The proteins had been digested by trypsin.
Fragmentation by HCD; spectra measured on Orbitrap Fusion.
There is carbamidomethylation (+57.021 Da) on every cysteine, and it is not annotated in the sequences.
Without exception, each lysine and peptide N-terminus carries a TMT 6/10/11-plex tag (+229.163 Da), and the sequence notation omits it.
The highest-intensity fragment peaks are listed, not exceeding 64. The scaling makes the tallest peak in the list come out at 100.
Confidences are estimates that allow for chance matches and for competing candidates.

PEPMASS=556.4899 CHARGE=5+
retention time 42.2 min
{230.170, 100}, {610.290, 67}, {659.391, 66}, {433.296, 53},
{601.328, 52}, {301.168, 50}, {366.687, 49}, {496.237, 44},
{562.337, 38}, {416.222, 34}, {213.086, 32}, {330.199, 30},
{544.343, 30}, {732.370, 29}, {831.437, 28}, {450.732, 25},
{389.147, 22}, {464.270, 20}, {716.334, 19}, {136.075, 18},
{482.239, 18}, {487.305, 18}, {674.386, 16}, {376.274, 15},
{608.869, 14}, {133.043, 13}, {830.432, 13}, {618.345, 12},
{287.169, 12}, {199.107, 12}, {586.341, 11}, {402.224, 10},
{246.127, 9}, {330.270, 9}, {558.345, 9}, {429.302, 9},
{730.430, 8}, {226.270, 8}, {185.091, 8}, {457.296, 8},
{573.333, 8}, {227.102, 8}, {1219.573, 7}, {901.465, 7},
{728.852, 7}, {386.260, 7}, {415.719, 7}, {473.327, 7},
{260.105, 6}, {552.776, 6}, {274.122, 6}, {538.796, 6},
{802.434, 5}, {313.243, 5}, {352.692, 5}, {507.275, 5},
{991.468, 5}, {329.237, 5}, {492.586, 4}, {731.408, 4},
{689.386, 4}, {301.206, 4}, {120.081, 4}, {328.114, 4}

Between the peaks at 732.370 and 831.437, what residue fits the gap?
gap=99.067; residue=valine (V); residue mass=99.068

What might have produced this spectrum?
AYHMVCLDPDMEKAPEGK
ID confidence: 99%
Other possibilities: none found

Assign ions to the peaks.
[(133.043, "imm. C(cam)"), (136.075, "imm. Y"), (185.091, "DP-CO internal"), (199.107, "PE-CO internal"), (213.086, "DP internal"), (227.102, "PE internal"), (230.170, "whole tag"), (246.127, "CL-CO internal"), (260.105, "VC internal"), (274.122, "CL internal"), (301.168, "b3^2"), (301.206, "b1"), (328.114, "DPD internal"), (330.199, "y4^2"), (366.687, "b4^2"), (376.274, "y1"), (389.147, "CLD internal"), (416.222, "b5^2"), (429.302, "KA internal"), (433.296, "y2"), (464.270, "b2"), (487.305, "EK internal"), (496.237, "b6^2"), (544.343, "y6^2"), (552.776, "b7^2"), (558.345, "EKA internal"), (562.337, "y3"), (573.333, "a3"), (601.328, "b3"), (608.869, "y7^2"), (610.290, "b8^2"), (618.345, "MEK internal"), (659.391, "y4"), (674.386, "y8^2"), (689.386, "MEKA internal"), (716.334, "b10^2"), (730.430, "y5"), (732.370, "b4"), (831.437, "b5"), (901.465, "PDMEKA internal"), (991.468, "b6"), (1219.573, "b8")]